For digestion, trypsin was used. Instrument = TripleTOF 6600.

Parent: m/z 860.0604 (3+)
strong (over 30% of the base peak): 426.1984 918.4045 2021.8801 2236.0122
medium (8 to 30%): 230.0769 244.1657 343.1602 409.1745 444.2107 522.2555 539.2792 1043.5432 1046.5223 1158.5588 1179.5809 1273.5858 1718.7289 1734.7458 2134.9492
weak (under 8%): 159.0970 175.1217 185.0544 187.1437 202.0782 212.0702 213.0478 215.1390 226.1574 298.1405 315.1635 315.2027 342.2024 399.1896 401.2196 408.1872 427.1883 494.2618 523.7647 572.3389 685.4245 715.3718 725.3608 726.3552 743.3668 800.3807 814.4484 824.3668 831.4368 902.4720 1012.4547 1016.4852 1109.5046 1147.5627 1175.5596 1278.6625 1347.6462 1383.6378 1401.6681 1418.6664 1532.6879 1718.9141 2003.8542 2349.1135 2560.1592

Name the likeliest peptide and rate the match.
DNLTLWTSDMQDDGGDEIKEAPK
Match confidence: 0.99
Other contenders: none in contention

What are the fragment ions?
2021.8801 y18, 918.4045 y17²⁺, 2236.0122 y20, 426.1984 b4-H2O, 230.0769 b2, 2134.9492 b19, 539.2792 b5-H2O, 444.2107 b4, 343.1602 b3, 1734.7458 y16, 1158.5588 y11, 1273.5858 y12, 244.1657 y2, 1043.5432 y10, 1401.6681 y13, 2003.8542 y18-H2O, 743.3668 b6, 725.3608 b6-H2O, 427.1883 b4-NH3, 1532.6879 y14, 572.3389 y5, 315.2027 y3, 824.3668 y15²⁺, 315.1635 a3, 685.4245 y6, 1109.5046 y20-H2O²⁺, 202.0782 a2, 215.1390 LT internal, 726.3552 b6-NH3, 187.1437 LT-CO internal, 212.0702 b2-H2O, 401.2196 TLW internal, 1383.6378 y13-H2O, 2349.1135 y21, 213.0478 b2-NH3, 226.1574 y2-H2O, 298.1405 EAP internal

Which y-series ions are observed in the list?
y2, y3, y5, y6, y10, y11, y12, y13, y14, y15, y16, y17, y18, y20 and y21.

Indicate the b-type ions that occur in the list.
b2, b3, b4, b6 and b19.

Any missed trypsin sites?
Yes; the enzyme missed 1, after K19.